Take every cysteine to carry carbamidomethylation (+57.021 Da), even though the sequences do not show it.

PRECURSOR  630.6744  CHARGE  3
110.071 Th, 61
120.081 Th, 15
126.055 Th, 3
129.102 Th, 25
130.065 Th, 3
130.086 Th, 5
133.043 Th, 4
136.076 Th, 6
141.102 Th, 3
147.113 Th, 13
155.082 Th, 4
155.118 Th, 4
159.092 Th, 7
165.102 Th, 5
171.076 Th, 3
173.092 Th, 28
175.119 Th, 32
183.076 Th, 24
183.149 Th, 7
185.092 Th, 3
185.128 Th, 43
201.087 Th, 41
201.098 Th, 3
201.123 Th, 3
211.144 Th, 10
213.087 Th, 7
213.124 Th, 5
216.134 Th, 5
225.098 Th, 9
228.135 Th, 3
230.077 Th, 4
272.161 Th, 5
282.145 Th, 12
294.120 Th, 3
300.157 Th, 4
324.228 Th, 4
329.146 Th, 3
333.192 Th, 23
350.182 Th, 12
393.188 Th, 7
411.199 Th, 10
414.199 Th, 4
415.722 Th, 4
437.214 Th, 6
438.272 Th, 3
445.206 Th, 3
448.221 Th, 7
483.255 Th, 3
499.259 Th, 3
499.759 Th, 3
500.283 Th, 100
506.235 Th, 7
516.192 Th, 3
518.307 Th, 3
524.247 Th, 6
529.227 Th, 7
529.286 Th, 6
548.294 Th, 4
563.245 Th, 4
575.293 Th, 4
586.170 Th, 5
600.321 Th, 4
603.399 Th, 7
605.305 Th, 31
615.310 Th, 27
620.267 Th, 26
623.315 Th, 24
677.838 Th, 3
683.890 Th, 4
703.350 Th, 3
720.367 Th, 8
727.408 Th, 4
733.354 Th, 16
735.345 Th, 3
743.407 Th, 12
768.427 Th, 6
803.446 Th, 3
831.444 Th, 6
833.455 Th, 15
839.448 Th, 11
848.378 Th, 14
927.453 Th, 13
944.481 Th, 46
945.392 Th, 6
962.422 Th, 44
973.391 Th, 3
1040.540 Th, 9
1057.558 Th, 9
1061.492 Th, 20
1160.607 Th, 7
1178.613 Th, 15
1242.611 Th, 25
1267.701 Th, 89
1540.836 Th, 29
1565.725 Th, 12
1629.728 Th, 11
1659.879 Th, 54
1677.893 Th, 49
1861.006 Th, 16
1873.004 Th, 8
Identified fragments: 175.119 = y1, 500.283 = y4, 615.310 = y5, 743.407 = y6, 415.722 = y7++, 944.481 = y8, 1057.558 = y9, 529.286 = y9++, 1267.701 = y11, 683.890 = y12++, 727.408 = y13++, 1540.836 = y14, 1677.893 = y15, 839.448 = y15++, 213.124 = b2, 350.182 = b3, 437.214 = b4, 524.247 = b5, 623.315 = b6, 720.367 = b7, 833.455 = b8, 483.255 = y4-NH3, 927.453 = y8-NH3, 1040.540 = y9-NH3, 1659.879 = y15-H2O, 506.235 = b5-H2O, 605.305 = b6-H2O, 185.128 = a2, 183.149 = int PL-CO, 185.092 = int DP-CO, 211.144 = int PL, 213.087 = int DP, 216.134 = int SK, 225.098 = int HS, 228.135 = int LN, 324.228 = int PLL, 411.199 = int VHSS, 438.272 = int PLLN, 445.206 = int NSKD, 110.071 = Imm-H
Top hit: (+26)-SVHSSVPLLNSKDPIDR
ID confidence: 0.80
Close rivals: none

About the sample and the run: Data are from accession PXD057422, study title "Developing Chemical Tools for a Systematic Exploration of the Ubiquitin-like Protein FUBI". Biological source: Homo sapiens. Recorded for this sample: strain: HEK293T; material: cell lysate pulldown; extract: neutravidin affinity pulldown. The protease used was trypsin. Recorded on Orbitrap Exploris 480. Where isotope peaks gave a fragment's charge, it was converted to its singly charged m/z.